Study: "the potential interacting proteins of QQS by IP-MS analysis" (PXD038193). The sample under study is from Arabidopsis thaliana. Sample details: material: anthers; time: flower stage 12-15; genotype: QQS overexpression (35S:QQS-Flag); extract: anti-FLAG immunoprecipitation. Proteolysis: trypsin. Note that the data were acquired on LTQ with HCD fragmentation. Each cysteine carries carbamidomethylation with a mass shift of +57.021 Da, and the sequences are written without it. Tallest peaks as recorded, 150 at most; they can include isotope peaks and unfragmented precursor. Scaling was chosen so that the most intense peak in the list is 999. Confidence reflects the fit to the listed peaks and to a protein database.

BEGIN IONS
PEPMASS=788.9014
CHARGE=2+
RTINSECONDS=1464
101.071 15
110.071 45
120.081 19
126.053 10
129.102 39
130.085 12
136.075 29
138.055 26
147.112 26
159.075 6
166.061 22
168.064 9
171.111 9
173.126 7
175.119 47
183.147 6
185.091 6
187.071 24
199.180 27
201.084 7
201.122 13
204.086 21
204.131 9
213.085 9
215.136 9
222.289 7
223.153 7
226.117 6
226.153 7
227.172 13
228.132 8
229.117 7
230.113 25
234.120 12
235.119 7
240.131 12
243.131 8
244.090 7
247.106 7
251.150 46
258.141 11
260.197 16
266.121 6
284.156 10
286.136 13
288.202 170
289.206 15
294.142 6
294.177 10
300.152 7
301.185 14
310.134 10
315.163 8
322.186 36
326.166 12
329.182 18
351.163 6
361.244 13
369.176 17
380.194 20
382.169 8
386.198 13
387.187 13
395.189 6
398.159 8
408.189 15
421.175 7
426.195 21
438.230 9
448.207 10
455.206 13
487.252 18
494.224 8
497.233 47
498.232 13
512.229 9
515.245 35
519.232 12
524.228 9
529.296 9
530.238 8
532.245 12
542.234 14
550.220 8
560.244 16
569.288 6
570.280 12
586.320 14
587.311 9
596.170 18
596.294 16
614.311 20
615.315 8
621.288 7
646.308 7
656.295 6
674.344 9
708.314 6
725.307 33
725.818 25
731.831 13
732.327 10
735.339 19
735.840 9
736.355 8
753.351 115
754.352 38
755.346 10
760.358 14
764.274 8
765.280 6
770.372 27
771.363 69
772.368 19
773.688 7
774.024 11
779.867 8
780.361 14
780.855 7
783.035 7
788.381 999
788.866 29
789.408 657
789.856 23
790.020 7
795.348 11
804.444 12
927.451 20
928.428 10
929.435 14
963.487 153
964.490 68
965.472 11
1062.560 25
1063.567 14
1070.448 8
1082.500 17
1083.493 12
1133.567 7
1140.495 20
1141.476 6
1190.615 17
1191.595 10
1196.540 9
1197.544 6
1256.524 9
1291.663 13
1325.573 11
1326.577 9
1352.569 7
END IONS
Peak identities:
- y1 +K, 147.112
- y2 +G, 204.131
- y4 +DE, 448.207
- y6 +HA, 656.295
- y7 +P, 753.351
- y9 +PI, 963.487
- y10 +V, 1062.560
- y12 +GA, 1190.615
- y13 +T, 1291.663
- b2 +EG, 187.071
- b3 +V, 286.136
- b4 +T, 387.187
- b6 +GA, 515.245
- b7 +V, 614.311
- y1-H2O, 129.102
- y1-NH3, 130.085
- y3-H2O, 315.163
- y7-H2O, 735.339
- b4-H2O, 369.176
- b5-H2O, 426.195
- b6-H2O, 497.233
- a2, 159.075
- a3, 258.141
- a6, 487.252
- a7, 586.320
- GAV internal, 228.132
- TGA internal, 230.113
- VTGA internal, 329.182
- H immonium, 110.071
- b6-H2O isotope, 498.232
- b7 isotope, 615.315
- y7 isotope, 754.352
- y9 isotope, 964.490
- y10 isotope, 1063.567
Putative peptide: EGVTGAVPIPHADEGK (99%)
Elemental formula: C68H109N19O24 | Theoretical neutral mass: 1575.7893 Da | Precursor mass error: -0.7 ppm | Matched intensity: 22% | Bond coverage: 10 of 15 | Residues whose order the peaks leave open: E1-G2, G5-A6, P8-I9, H11-A12, D13-E14